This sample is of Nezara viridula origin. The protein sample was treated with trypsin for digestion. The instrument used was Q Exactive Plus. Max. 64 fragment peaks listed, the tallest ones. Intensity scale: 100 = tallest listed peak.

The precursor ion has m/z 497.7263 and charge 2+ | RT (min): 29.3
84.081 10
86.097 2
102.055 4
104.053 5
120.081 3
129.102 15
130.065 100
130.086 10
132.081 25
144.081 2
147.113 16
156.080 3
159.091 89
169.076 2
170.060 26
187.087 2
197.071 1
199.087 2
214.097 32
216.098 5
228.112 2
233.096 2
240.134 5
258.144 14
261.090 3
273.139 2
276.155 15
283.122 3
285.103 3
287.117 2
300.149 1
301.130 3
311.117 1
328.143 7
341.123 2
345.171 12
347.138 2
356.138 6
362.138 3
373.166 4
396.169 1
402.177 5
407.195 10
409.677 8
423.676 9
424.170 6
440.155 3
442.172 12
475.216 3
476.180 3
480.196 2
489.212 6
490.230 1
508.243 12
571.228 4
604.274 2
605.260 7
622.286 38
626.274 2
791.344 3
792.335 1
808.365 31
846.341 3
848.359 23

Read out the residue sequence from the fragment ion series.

The precursor is at m/z 497.7263, its charge is 2+, and its neutral mass is 993.438 Da.

y series, read from the C-terminus, beginning at water plus a proton (19.018):
y1 147.113: +128.095 = K
y2 276.155: +129.042 = E
y3 407.195: +131.040 = M
y4 508.243: +101.048 = T
y5 622.286: +114.043 = N
y6 808.365: +186.079 = W
Subtracting the last y ion from MH+: 186.08 = W

Answer: the peptide is WWNTMEK, with calculated mass 993.438 Da.

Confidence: 99%
Fragment matches:
  147.113 y1
  276.155 y2
  407.195 y3
  508.243 y4
  622.286 y5
  808.365 y6
  373.166 b2
  129.102 y1-H2O
  130.086 y1-NH3
  258.144 y2-H2O
  490.230 y4-H2O
  604.274 y5-H2O
  605.260 y5-NH3
  791.344 y6-NH3
  396.169 y6-NH3 2+
  571.228 b4-NH3
  345.171 a2
  489.212 precursor-NH3 2+
  216.098 int(NT)
  233.096 int(TM)
  261.090 int(ME)
  301.130 int(WN)
  347.138 int(NTM)
  362.138 int(TME)
  402.177 int(WNT)
  476.180 int(NTME)
  84.081 imm(K-NH3)
  102.055 imm(E)
  104.053 imm(M)
  159.091 imm(W)